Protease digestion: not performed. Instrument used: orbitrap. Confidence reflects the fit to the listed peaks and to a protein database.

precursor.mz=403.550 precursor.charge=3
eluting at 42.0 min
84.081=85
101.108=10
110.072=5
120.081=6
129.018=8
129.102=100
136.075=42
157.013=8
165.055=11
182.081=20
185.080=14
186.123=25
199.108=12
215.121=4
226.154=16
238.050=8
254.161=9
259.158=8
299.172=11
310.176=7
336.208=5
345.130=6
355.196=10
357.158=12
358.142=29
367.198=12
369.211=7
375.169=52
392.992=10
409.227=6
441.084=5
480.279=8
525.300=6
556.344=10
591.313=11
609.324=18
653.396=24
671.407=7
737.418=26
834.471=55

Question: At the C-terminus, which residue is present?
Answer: That is tyrosine (Y).

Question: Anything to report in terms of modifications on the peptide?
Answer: Negative.

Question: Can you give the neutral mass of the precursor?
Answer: 1207.628 Da; that is (m/z − 1.00728) times 3.

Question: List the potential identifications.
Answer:
* KMDPKELGKY (prob. 99%)

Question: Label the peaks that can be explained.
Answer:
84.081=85 immonium K-NH3
101.108=10 a1
110.072=5 unassigned
120.081=6 unassigned
129.018=8 unassigned
129.102=100 unassigned
136.075=42 immonium Y
157.013=8 unassigned
165.055=11 unassigned
182.081=20 y1
185.080=14 unassigned
186.123=25 internal GK
199.108=12 unassigned
215.121=4 unassigned
226.154=16 internal PK
238.050=8 unassigned
254.161=9 unassigned
259.158=8 unassigned
299.172=11 unassigned
310.176=7 y2
336.208=5 unassigned
345.130=6 unassigned
355.196=10 internal PKE
357.158=12 b3-H2O
358.142=29 b3-NH3
367.198=12 y3
369.211=7 y6^2
375.169=52 b3
392.992=10 unassigned
409.227=6 y7-NH3^2
441.084=5 unassigned
480.279=8 y4
525.300=6 internal PKELG
556.344=10 unassigned
591.313=11 y5-H2O
609.324=18 y5
653.396=24 internal PKELGK
671.407=7 unassigned
737.418=26 y6
834.471=55 y7

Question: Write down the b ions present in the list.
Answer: b3.

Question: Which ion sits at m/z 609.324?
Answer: Peak at m/z 609.324, assigned y5: the last 5 residues (ELGKY), charge 1+.